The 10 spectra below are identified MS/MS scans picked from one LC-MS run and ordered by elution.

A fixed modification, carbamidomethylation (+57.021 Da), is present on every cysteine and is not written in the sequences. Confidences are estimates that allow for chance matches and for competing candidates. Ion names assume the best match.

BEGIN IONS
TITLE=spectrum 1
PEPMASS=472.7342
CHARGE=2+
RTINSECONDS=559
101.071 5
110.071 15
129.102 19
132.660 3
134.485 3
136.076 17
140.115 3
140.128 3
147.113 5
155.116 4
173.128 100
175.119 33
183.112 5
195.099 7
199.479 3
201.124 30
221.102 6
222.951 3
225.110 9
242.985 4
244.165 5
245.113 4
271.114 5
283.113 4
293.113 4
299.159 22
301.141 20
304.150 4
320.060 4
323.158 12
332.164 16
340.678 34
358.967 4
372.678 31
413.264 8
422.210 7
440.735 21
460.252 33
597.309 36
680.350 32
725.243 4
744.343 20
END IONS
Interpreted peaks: 175.12 (y1), 460.25 (y4), 597.31 (y5), 299.16 (y5²⁺), 744.34 (y6), 372.68 (y6²⁺), 422.21 (y7²⁺), 201.12 (b2), 680.35 (y6-CH4SO), 340.68 (y6-CH4SO²⁺), 183.11 (b2-H2O), 173.13 (a2), 440.74 (p-CH4SO²⁺), 110.07 (immonium H)
Top hit: TVM[Oxidation]HGLDR
Chance of being right: 0.98
Alternative assignments: nothing close

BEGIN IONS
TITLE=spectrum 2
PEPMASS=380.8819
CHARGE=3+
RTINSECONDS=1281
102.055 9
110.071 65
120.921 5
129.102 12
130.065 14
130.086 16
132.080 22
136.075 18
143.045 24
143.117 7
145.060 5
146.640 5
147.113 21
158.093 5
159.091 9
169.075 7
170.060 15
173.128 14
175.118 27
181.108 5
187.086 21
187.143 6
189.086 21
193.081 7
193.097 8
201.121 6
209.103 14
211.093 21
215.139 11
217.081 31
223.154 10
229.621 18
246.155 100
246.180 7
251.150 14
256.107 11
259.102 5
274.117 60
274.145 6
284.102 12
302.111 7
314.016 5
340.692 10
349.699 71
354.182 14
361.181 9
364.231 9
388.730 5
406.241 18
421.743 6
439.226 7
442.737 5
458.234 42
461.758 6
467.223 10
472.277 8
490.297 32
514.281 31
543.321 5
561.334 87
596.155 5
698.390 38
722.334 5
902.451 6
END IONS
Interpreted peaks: 175.12 (y1), 490.30 (y4), 561.33 (y5), 698.39 (y6), 349.70 (y6²⁺), 406.24 (y7²⁺), 514.28 (y9²⁺), 201.12 (b2), 158.09 (y1-NH3), 543.32 (y5-H2O), 340.69 (y6-H2O²⁺), 461.76 (y8-H2O²⁺), 173.13 (a2), 467.22 (internal SELH), 102.06 (immonium E), 110.07 (immonium H)
Top hit: LSELHATTLR
Chance of being right: 0.99
Alternative assignments: nothing close

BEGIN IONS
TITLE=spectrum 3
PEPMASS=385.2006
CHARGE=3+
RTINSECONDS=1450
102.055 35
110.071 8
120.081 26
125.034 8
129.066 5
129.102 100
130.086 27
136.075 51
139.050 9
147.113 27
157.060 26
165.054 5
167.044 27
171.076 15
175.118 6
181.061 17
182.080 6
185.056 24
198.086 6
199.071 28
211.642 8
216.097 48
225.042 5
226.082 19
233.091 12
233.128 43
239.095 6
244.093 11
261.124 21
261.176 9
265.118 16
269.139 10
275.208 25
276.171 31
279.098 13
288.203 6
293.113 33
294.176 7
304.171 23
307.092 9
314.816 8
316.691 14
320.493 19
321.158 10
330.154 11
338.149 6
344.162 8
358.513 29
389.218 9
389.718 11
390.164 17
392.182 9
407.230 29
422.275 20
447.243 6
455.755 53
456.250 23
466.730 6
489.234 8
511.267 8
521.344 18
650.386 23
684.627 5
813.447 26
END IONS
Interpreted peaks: 147.11 (y1), 275.21 (y2), 422.28 (y3), 211.64 (y3²⁺), 521.34 (y4), 261.18 (y4²⁺), 650.39 (y5), 813.45 (y6), 407.23 (y6²⁺), 455.76 (y7²⁺), 304.17 (y7³⁺), 244.09 (b2), 129.10 (y1-H2O), 130.09 (y1-NH3), 316.69 (y5-H2O²⁺), 447.24 (y7-NH3²⁺), 511.27 (y8-H2O²⁺), 226.08 (b2-H2O), 216.10 (a2), 390.16 (internal EPY), 392.18 (internal YEV), 489.23 (internal PYEV), 102.06 (immonium E), 120.08 (immonium F), 136.08 (immonium Y)
Top hit: NEPYEVFKK
Chance of being right: 0.99
Alternative assignments: nothing close

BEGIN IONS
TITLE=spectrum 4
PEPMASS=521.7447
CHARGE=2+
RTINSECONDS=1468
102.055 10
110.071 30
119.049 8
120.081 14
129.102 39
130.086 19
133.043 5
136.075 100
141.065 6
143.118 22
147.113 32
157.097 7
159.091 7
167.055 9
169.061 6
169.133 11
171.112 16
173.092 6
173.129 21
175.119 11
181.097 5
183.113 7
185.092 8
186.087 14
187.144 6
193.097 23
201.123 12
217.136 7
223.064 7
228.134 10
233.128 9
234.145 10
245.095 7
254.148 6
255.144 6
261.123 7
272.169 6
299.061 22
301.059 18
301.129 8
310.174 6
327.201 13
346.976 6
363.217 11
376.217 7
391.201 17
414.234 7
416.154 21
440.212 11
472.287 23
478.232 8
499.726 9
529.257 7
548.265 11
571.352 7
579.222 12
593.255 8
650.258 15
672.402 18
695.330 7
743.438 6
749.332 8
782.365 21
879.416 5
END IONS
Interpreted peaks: 147.11 (y1), 234.15 (y2), 376.22 (y4), 548.27 (y6), 695.33 (y7), 782.37 (y8), 879.42 (y9), 440.21 (y9²⁺), 261.12 (b2), 129.10 (y1-H2O), 130.09 (y1-NH3), 233.13 (a2), 120.08 (immonium F), 136.08 (immonium Y)
Top hit: YPSFGDAASK
Chance of being right: 0.99
Alternative assignments: nothing close

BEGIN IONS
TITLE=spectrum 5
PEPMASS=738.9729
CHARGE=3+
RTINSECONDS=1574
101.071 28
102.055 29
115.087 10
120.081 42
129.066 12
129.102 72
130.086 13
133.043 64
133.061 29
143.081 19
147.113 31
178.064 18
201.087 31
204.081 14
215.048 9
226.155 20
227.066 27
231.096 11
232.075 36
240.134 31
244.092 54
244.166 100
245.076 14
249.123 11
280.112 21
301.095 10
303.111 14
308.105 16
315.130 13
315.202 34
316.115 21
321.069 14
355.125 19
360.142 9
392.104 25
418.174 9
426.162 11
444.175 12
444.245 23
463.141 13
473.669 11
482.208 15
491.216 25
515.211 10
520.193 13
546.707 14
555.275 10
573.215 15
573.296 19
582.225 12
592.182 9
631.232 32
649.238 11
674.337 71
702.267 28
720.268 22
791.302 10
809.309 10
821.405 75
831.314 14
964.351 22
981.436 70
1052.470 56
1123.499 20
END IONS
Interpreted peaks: 147.11 (y1), 244.17 (y2), 315.20 (y3), 444.25 (y4), 674.34 (y6), 821.41 (y7), 981.44 (y8), 491.22 (y8²⁺), 1052.47 (y9), 1123.50 (y10), 418.17 (b3), 649.24 (b5), 964.35 (b8), 546.71 (b9²⁺), 582.23 (b10²⁺), 129.10 (y1-H2O), 130.09 (y1-NH3), 226.16 (y2-H2O), 555.28 (y5-H2O), 482.21 (y8-H2O²⁺), 240.13 (b2-H2O), 631.23 (b5-H2O), 316.12 (b5-H2O²⁺), 702.27 (b6-H2O), 831.31 (b7-H2O), 473.67 (b8-H2O²⁺), 573.22 (b10-H2O²⁺), 102.06 (a1), 115.09 (internal AA-CO), 143.08 (internal AA), 201.09 (internal AE), 204.08 (internal CA-CO), 227.07 (internal ED-H2O), 231.10 (internal TE), 232.08 (internal CA), 244.09 (internal DQ), 245.08 (internal ED), 249.12 (internal FT), 280.11 (internal CF-CO), 303.11 (internal CAA), 308.11 (internal CF), 315.13 (internal DQA), 321.07 (internal CC), 360.14 (internal TEE), 392.10 (internal CCA), 444.18 (internal AEDQ), 463.14 (internal CCAA), 101.07 (immonium Q), 120.08 (immonium F), 133.04 (immonium C(cam))
Top hit: EKCCAAEDQAACFTEEAPK
Chance of being right: 0.99
Alternative assignments: nothing close

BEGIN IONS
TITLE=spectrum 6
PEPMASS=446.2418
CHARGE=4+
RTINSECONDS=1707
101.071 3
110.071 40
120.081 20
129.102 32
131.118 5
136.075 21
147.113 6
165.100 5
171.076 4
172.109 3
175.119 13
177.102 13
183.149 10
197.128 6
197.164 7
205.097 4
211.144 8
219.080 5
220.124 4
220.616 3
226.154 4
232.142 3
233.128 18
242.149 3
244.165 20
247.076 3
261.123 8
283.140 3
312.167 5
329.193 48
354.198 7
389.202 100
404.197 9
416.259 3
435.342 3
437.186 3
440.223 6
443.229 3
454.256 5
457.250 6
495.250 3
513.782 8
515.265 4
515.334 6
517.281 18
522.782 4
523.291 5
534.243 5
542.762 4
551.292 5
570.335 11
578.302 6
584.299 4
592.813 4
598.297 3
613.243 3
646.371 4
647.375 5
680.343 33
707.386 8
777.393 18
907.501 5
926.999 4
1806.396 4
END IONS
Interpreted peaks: 175.12 (y1), 232.14 (y2), 329.19 (y3), 165.10 (y3²⁺), 457.25 (y4), 570.34 (y5), 707.39 (y6), 354.20 (y6²⁺), 907.50 (y8), 454.26 (y8²⁺), 522.78 (y9²⁺), 495.25 (y12³⁺), 312.17 (y3-NH3), 440.22 (y4-NH3), 220.62 (y4-NH3²⁺), 513.78 (y9-H2O²⁺), 578.30 (y10-H2O²⁺), 598.30 (b10-NH3²⁺), 283.14 (internal QPG), 101.07 (immonium Q), 110.07 (immonium H), 120.08 (immonium F), 136.08 (immonium Y)
Top hit: KLGFYEHSLHLQPGR
Chance of being right: 0.99
Alternative assignments: nothing close
Likely also present: LPYLCPK [z=2] - 147.11 (y1), 211.14 (b2), 244.17 (y2), 404.20 (y3), 517.28 (y4), 680.34 (y5), 777.39 (y6)

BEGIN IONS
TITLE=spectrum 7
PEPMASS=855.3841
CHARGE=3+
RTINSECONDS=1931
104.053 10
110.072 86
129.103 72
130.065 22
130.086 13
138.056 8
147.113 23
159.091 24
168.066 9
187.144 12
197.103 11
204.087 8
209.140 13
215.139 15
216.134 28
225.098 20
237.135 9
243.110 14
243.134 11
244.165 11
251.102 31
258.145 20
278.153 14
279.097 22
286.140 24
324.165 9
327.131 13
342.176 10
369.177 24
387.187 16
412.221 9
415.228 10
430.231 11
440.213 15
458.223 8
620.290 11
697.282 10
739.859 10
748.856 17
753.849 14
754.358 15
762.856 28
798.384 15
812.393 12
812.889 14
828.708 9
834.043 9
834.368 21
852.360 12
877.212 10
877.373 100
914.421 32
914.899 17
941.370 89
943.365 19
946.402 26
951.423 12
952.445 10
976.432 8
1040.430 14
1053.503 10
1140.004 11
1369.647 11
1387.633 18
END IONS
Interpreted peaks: 147.11 (y1), 278.15 (y2), 697.28 (y5), 941.37 (y7), 1040.43 (y8), 946.40 (y16²⁺), 1140.00 (y20²⁺), 286.14 (b3), 387.19 (b4), 458.22 (b5), 1387.63 (b14), 762.86 (b15²⁺), 812.39 (b16²⁺), 129.10 (y1-H2O), 130.09 (y1-NH3), 877.37 (y7-CH4SO), 369.18 (b4-H2O), 440.21 (b5-H2O), 1369.65 (b14-H2O), 753.85 (b15-H2O²⁺), 258.15 (a3), 430.23 (a5), 187.14 (internal IT-CO), 197.10 (internal SH-CO), 209.14 (internal HV-CO), 215.14 (internal IT), 216.13 (internal SK), 225.10 (internal SH), 237.14 (internal HV), 324.17 (internal SHV), 412.22 (internal KPEG), 104.05 (immonium M), 110.07 (immonium H), 159.09 (immonium W), 754.36 (b15-H2O²⁺ M+1), 812.89 (b16²⁺ M+1)
Top hit: DGITASKPEGTGWSHVPM[Oxidation]CMQMK
Chance of being right: 0.85
Alternative assignments: nothing close

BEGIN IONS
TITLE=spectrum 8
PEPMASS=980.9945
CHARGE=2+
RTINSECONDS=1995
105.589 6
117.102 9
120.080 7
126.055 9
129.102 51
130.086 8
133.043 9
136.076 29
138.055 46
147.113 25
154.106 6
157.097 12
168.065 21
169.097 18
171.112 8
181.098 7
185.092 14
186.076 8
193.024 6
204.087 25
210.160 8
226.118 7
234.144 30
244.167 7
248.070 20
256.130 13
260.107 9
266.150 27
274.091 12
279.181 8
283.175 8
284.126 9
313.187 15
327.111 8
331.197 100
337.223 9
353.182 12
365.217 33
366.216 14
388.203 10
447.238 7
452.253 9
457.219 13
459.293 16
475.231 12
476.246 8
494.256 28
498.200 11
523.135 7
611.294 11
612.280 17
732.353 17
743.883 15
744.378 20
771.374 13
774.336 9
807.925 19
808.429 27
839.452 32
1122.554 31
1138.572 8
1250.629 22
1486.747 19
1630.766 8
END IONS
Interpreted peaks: 147.11 (y1), 234.14 (y2), 331.20 (y3), 494.26 (y4), 1486.75 (y14), 743.88 (y14²⁺), 388.20 (b3), 475.23 (b4), 839.45 (b8), 1122.55 (b11), 1630.77 (b15), 129.10 (y1-H2O), 130.09 (y1-NH3), 313.19 (y3-H2O), 476.25 (y4-H2O), 210.16 (b2-H2O), 457.22 (b4-H2O), 447.24 (a4), 266.15 (internal PPA), 284.13 (internal PEG), 353.18 (internal SPPA), 365.22 (internal PPAV), 133.04 (immonium C(cam)), 136.08 (immonium Y), 744.38 (y14²⁺ M+1)
Top hit: KVCSPPAVPEGMTLYPSK
Chance of being right: 0.90
Alternative assignments: nothing close

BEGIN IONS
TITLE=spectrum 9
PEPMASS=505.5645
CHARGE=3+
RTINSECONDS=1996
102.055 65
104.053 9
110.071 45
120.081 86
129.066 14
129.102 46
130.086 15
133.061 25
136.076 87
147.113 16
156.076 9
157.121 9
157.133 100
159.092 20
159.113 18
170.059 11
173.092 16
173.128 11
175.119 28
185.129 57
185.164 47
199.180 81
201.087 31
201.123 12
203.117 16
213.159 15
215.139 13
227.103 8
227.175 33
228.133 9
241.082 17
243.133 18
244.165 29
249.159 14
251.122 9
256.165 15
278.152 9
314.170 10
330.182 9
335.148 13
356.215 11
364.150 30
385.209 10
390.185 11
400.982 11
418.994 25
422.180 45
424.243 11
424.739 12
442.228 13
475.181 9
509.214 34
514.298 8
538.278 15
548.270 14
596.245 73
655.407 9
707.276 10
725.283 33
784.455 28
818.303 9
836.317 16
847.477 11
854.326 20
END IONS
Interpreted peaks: 175.12 (y1), 335.15 (y2), 422.18 (y3), 509.21 (y4), 596.25 (y5), 725.28 (y6), 854.33 (y7), 185.13 (b2), 256.17 (b3), 385.21 (b4), 548.27 (b5), 707.28 (y6-H2O), 836.32 (y7-H2O), 157.13 (a2), 314.17 (internal LAE), 364.15 (internal AEY), 102.06 (immonium E), 136.08 (immonium Y)
Top hit: ALAEYLEESSSCR
Chance of being right: 0.99
Alternative assignments: nothing close

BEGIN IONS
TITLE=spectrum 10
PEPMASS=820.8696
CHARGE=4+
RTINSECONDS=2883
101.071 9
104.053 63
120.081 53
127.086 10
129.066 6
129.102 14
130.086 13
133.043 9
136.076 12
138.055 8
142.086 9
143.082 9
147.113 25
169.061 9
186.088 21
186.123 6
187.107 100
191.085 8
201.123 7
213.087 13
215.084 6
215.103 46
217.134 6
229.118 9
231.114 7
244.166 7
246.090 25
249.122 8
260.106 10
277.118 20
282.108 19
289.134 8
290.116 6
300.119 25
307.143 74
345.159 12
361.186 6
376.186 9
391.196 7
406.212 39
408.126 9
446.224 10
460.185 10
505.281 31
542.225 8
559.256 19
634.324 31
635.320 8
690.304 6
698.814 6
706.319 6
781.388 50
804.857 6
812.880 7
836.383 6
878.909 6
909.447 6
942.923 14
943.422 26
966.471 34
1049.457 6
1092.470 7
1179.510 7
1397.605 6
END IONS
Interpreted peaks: 147.11 (y1), 307.14 (y2), 406.21 (y3), 505.28 (y4), 634.32 (y5), 781.39 (y6), 391.20 (y6²⁺), 909.45 (y7), 966.47 (y8), 698.81 (y12²⁺), 215.10 (b2), 460.19 (b4), 559.26 (b5), 706.32 (b6), 812.88 (b14²⁺), 942.92 (b16²⁺), 1092.47 (b19²⁺), 129.10 (y1-H2O), 130.09 (y1-NH3), 289.13 (y2-H2O), 290.12 (y2-NH3), 446.22 (y7-H2O²⁺), 690.30 (y12-NH3²⁺), 542.23 (b5-NH3), 187.11 (a2), 186.09 (internal GQ), 201.12 (internal IS), 213.09 (internal PD), 229.12 (internal EV), 231.11 (internal VM), 246.09 (internal MN), 249.12 (internal FE-CO), 260.11 (internal VC), 277.12 (internal FE), 282.11 (internal PDS-H2O), 300.12 (internal PDS), 345.16 (internal VMN), 361.19 (internal NVF), 376.19 (internal FEV), 408.13 (internal M[Oxidation]ME), 101.07 (immonium Q), 104.05 (immonium M), 120.08 (immonium F), 133.04 (immonium C(cam)), 943.42 (b16²⁺ M+1)
Top hit: DVMNVFPHISHTVM[Oxidation]MEPDSMGQFEVVCK
Chance of being right: 0.90
Alternative assignments: DVMNVFPHISHTVMM[Oxidation]EPDSMGQFEVVCK 0.10

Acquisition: The sample under study is from Salmo salar. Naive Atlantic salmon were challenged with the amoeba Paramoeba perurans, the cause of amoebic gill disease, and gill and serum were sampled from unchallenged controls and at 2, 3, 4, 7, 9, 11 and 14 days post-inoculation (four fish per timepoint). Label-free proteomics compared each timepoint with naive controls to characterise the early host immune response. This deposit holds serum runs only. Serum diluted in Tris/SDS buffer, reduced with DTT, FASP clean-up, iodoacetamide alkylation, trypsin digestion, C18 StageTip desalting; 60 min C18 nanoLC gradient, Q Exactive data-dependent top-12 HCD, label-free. Recorded for this sample: material: blood serum. The sample was digested using trypsin. Run on Q Exactive, fragmented with HCD.